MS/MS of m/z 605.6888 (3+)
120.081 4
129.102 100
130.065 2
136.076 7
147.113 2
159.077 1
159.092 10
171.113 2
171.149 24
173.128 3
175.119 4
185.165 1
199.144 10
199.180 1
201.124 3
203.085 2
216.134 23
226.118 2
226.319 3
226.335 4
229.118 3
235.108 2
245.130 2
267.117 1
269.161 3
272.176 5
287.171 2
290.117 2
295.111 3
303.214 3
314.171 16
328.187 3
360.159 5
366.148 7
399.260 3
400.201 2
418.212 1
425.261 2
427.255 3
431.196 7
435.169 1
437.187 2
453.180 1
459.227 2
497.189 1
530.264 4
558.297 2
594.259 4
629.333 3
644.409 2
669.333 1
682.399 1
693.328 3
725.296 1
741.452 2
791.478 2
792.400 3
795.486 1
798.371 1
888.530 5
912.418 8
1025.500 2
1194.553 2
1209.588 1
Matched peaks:
* 175.12 = y1
* 303.21 = y2
* 644.41 = y5
* 791.48 = y6
* 888.53 = y7
* 171.11 = b2
* 741.45 = b7
* 120.08 = imm. F
* 159.09 = imm. W
Ranked matches:
  IGIKESLWPFLIDKR	90%
Modifications: none
Formula: C87H139N21O21
Theoretical neutral mass: 1814.0454 Da
Precursor error: -0.5 ppm
Intensity explained: 10%
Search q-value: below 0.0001
Protein match: Methionine adenosyltransferase 2 subunit beta (Mat2b, Q5U2R0)
Residues: 313-327
Protein's organism: Rattus norvegicus
Order not fixed by the main ion series: I1-G2, I3-L7, L11-D13

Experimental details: The sample analysed here came from Rattus norvegicus. Sample conditions: strain: Brown Norway; material: visual cortex. Protein digestion was performed with trypsin. The measurements were made on Orbitrap Exploris 480.